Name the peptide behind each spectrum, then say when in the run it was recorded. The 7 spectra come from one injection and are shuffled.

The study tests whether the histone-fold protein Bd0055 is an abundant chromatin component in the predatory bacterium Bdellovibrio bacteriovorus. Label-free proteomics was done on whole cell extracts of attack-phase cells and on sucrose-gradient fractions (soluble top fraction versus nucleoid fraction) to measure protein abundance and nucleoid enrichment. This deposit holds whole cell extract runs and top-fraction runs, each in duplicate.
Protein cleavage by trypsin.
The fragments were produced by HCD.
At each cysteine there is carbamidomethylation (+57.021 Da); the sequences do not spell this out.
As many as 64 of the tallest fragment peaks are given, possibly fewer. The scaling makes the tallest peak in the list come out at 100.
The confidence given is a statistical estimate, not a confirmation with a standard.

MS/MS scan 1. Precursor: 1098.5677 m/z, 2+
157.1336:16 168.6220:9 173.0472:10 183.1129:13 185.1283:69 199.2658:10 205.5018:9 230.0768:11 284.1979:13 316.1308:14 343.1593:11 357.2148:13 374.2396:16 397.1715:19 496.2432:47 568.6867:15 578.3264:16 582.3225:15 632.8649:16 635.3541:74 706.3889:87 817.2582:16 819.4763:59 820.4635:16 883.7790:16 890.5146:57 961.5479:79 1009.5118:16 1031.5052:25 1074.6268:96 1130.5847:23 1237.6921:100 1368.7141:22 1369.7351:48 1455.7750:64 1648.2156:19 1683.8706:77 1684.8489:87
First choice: LAVDNPMSMYIAALAGGFNLK (99%)
Peak identities: 374.2396 is y3; 578.3264 is y5; 635.3541 is y6; 706.3889 is y7; 819.4763 is y8; 890.5146 is y9; 961.5479 is y10; 1074.6268 is y11; 1237.6921 is y12; 1368.7141 is y13; 1455.7750 is y14; 1683.8706 is y16; 185.1283 is b2; 284.1979 is b3; 357.2148 is y3-NH3; 496.2432 is b5-NH3; 157.1336 is a2; 230.0768 is internal DN; 316.1308 is internal PMS
Eluted at 144.7 min

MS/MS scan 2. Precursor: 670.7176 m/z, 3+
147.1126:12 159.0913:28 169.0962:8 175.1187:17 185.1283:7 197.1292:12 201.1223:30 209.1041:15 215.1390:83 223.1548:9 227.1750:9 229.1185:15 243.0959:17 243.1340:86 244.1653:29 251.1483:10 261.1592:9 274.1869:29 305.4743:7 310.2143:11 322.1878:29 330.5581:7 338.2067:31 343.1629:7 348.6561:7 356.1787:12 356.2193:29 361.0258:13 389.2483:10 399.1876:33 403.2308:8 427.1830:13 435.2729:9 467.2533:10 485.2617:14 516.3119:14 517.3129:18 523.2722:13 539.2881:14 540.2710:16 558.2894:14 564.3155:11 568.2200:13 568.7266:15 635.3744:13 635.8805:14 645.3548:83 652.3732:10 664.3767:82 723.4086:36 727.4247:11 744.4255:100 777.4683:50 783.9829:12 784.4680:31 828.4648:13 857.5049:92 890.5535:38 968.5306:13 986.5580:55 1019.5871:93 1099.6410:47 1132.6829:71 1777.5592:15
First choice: QSDILLAHLELLFQTIR (99%)
Peak identities: 175.1187 is y1; 389.2483 is y3; 517.3129 is y4; 664.3767 is y5; 777.4683 is y6; 890.5535 is y7; 1019.5871 is y8; 1132.6829 is y9; 635.3744 is y10++; 727.4247 is y12++; 783.9829 is y13++; 427.1830 is b4-NH3; 539.2881 is b5-H2O; 540.2710 is b5-NH3; 652.3732 is b6-H2O; 723.4086 is b7-H2O; 322.1878 is internal LAH; 356.2193 is internal LEL; 435.2729 is internal LLAH; 635.8805 is y10++ isotope
Eluted at 139.4 min

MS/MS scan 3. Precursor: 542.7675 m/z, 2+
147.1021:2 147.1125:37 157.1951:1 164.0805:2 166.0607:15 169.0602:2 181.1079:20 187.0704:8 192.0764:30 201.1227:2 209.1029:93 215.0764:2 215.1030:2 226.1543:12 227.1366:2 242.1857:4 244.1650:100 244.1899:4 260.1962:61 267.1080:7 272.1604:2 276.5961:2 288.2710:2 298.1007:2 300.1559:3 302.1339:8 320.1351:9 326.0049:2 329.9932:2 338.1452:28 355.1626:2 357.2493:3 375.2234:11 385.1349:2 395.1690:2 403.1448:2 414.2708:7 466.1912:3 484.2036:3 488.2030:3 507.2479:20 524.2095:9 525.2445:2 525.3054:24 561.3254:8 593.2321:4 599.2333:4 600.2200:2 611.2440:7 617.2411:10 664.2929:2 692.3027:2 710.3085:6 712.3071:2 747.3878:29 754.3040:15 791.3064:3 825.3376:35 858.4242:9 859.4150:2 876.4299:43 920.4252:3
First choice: AHEGESVDIK (99%)
Peak identities: 147.1125 is y1; 260.1962 is y2; 375.2234 is y3; 561.3254 is y5; 747.3878 is y7; 876.4299 is y8; 507.2479 is y9++; 209.1029 is b2; 338.1452 is b3; 395.1690 is b4; 524.2095 is b5; 611.2440 is b6; 710.3085 is b7; 825.3376 is b8; 242.1857 is y2-H2O; 272.1604 is y5-H2O++; 858.4242 is y8-H2O; 320.1351 is b3-H2O; 593.2321 is b6-H2O; 692.3027 is b7-H2O; 181.1079 is a2; 169.0602 is internal EG-H2O; 187.0704 is internal EG; 215.1030 is internal VD; 267.1080 is internal HE; 302.1339 is internal SVD; 403.1448 is internal EGES
Eluted at 38.1 min

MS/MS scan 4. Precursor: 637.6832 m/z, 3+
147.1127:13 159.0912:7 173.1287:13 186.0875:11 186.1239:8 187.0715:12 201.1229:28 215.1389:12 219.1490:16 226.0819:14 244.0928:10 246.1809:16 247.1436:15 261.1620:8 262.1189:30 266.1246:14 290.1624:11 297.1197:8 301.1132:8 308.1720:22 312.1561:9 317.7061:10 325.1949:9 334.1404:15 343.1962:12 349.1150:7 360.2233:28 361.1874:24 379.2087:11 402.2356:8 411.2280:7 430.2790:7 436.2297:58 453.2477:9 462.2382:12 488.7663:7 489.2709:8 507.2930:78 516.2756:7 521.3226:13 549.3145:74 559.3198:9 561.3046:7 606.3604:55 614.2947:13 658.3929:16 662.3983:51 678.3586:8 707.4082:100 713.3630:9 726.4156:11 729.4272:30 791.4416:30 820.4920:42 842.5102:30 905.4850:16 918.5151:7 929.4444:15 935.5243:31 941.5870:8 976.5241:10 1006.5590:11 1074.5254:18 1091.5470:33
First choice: GLHQIIENADLTVFNVK (99%)
Peak identities: 147.1127 is y1; 246.1809 is y2; 360.2233 is y3; 507.2930 is y4; 606.3604 is y5; 707.4082 is y6; 820.4920 is y7; 935.5243 is y8; 1006.5590 is y9; 308.1720 is b3; 436.2297 is b4; 549.3145 is b5; 662.3983 is b6; 791.4416 is b7; 905.4850 is b8; 453.2477 is b8++; 976.5241 is b9; 488.7663 is b9++; 1091.5470 is b10; 343.1962 is y3-NH3; 402.2356 is y7-NH3++; 290.1624 is b3-H2O; 1074.5254 is b10-NH3; 521.3226 is a5; 173.1287 is internal TV-CO; 186.0875 is internal NA; 201.1229 is internal TV; 215.1389 is internal LT; 219.1490 is internal VF-CO; 226.0819 is internal EN-H2O; 244.0928 is internal EN; 247.1436 is internal VF; 262.1189 is internal FN; 266.1246 is internal HQ; 301.1132 is internal NAD; 361.1874 is internal VFN; 379.2087 is internal LHQ; 462.2382 is internal TVFN; 489.2709 is b9++ isotope
Further peaks fit a co-eluting peptide: GEFVLAVEGVVR, charge 2, m/z 637.86; its peaks: 187.0715 is b2; 334.1404 is b3; 430.2790 is y4; 559.3198 is y5; 658.3929 is y6; 729.4272 is y7; 842.5102 is y8
Eluted at 121.7 min

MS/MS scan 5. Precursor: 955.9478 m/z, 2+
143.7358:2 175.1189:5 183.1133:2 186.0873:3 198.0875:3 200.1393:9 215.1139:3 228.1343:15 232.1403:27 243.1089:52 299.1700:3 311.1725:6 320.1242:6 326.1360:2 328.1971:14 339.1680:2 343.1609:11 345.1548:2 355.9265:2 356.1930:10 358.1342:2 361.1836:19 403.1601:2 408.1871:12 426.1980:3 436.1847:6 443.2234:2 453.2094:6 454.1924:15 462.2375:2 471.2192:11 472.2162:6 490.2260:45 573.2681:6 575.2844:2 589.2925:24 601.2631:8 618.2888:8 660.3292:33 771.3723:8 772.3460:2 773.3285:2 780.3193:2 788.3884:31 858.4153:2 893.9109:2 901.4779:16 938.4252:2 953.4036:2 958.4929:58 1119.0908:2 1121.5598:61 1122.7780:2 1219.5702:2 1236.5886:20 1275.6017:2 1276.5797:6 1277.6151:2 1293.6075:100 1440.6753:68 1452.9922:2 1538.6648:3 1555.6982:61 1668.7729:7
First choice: GANLDFGDYGLQAVEEGR (99%)
Peak identities: 175.1189 is y1; 232.1403 is y2; 361.1836 is y3; 490.2260 is y4; 589.2925 is y5; 660.3292 is y6; 788.3884 is y7; 901.4779 is y8; 958.4929 is y9; 1121.5598 is y10; 1236.5886 is y11; 1293.6075 is y12; 1440.6753 is y13; 1555.6982 is y14; 1668.7729 is y15; 243.1089 is b3; 356.1930 is b4; 471.2192 is b5; 618.2888 is b6; 953.4036 is b9; 472.2162 is y4-H2O; 1219.5702 is y11-NH3; 1275.6017 is y12-H2O; 1276.5797 is y12-NH3; 1538.6648 is y14-NH3; 339.1680 is b4-NH3; 453.2094 is b5-H2O; 454.1924 is b5-NH3; 601.2631 is b6-NH3; 215.1139 is a3; 328.1971 is a4; 443.2234 is a5; 186.0873 is internal AN; 200.1393 is internal NL-CO; 228.1343 is internal NL; 299.1700 is internal ANL; 320.1242 is internal DFG; 343.1609 is internal NLD; 462.2375 is internal YGLQ
Eluted at 124.9 min

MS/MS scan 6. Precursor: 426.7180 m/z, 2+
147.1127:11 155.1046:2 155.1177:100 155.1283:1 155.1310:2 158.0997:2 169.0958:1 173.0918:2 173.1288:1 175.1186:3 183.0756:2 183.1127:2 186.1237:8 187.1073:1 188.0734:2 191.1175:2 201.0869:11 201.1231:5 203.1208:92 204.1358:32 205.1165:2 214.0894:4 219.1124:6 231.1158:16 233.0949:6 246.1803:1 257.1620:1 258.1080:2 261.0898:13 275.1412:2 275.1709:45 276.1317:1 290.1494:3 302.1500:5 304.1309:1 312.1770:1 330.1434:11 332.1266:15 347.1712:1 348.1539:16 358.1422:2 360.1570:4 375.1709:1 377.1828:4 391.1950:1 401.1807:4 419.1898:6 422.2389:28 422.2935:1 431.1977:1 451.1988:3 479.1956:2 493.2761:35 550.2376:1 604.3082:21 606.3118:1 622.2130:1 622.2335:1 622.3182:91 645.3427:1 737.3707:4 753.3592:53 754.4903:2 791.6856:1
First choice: VMEAFAGK (99%)
Peak identities: 147.1127 is y1; 204.1358 is y2; 275.1709 is y3; 422.2389 is y4; 493.2761 is y5; 622.3182 is y6; 753.3592 is y7; 377.1828 is y7++; 231.1158 is b2; 360.1570 is b3; 431.1977 is b4; 186.1237 is y2-H2O; 187.1073 is y2-NH3; 257.1620 is y3-H2O; 604.3082 is y6-H2O; 203.1208 is a2; 173.0918 is internal EA-CO; 183.0756 is internal EA-H2O; 191.1175 is internal AF-CO; 201.0869 is internal EA; 219.1124 is internal AF; 233.0949 is internal ME-CO; 261.0898 is internal ME; 276.1317 is internal FAG; 290.1494 is internal AFA; 330.1434 is internal EAF-H2O; 332.1266 is internal MEA; 347.1712 is internal AFAG; 348.1539 is internal EAF; 419.1898 is internal EAFA; 479.1956 is internal MEAF
Eluted at 59.7 min

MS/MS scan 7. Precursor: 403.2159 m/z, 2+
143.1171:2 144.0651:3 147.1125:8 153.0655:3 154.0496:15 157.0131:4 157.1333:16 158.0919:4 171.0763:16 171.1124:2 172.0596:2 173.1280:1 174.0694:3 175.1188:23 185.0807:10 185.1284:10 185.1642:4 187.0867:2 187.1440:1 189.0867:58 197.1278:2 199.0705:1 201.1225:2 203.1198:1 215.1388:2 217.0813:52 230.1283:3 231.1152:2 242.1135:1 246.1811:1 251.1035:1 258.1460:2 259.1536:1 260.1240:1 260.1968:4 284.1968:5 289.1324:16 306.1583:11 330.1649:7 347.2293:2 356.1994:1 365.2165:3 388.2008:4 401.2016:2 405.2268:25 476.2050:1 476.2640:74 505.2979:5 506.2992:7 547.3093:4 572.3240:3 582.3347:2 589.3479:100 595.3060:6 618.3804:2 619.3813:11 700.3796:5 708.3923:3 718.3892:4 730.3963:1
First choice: SELAVMR (99%)
Peak identities: 175.1188 is y1; 306.1583 is y2; 405.2268 is y3; 476.2640 is y4; 589.3479 is y5; 718.3892 is y6; 217.0813 is b2; 330.1649 is b3; 401.2016 is b4; 158.0919 is y1-NH3; 289.1324 is y2-NH3; 388.2008 is y3-NH3; 572.3240 is y5-NH3; 700.3796 is y6-H2O; 199.0705 is b2-H2O; 189.0867 is a2; 143.1171 is internal AV-CO; 157.1333 is internal LA-CO; 171.1124 is internal AV; 185.1284 is internal LA; 203.1198 is internal VM-CO; 231.1152 is internal VM; 284.1968 is internal LAV
Eluted at 60.0 min